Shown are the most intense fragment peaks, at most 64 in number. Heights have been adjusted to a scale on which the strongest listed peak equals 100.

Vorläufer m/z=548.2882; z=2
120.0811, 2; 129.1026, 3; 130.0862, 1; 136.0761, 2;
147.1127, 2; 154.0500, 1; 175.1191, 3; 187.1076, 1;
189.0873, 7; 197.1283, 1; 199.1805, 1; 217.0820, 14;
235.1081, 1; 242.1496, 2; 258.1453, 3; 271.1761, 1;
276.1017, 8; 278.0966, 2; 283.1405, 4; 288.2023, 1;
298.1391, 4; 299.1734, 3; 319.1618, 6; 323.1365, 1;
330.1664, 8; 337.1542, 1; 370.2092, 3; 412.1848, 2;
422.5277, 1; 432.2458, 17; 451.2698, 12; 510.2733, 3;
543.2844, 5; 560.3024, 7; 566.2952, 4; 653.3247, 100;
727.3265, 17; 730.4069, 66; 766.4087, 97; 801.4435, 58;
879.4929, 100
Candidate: SELLSDYIR - near certain, 99%
PTMs: none | Monoisotopic mass: 1094.5608 Da | Precursor mass error: +1.0 ppm | Intensity explained: 61% | Bonds covered: 7 of 8 | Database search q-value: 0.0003 | From protein: Sorting nexin-2 (SNX2, O60749) | Neutral mass: 1094.562 Da | Peptide ends: one end was not made by the enzyme | Residues the ladder does not order: S1-E2
Peak labels:
879.4929	y7
653.3247	y5
766.4087	y6
217.0820	b2
451.2698	y3
330.1664	b3
189.0873	a2
566.2952	y4
175.1191	y1
136.0761	immonium Y
288.2023	y2
271.1761	y2-17

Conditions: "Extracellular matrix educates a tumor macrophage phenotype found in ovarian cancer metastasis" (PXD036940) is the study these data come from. Sample species: Homo sapiens. The study asks whether the tumor extracellular matrix directly educates tumor-associated macrophage phenotypes in ovarian cancer omental metastasis. Patient metastatic tissues were decellularized, and their ECM composition was profiled by ECM-focused proteomics; these profiles were grouped into ECM composition groups and related to disease score and immune cell counts. Monocytes were then cultured on the decellularized tissues. Sample conditions: clinical group: ovarian cancer metastasis; extract: ECM enrichment, urea solubilization, trypsin digest. Digestion: trypsin. MS/MS acquired on Q Exactive.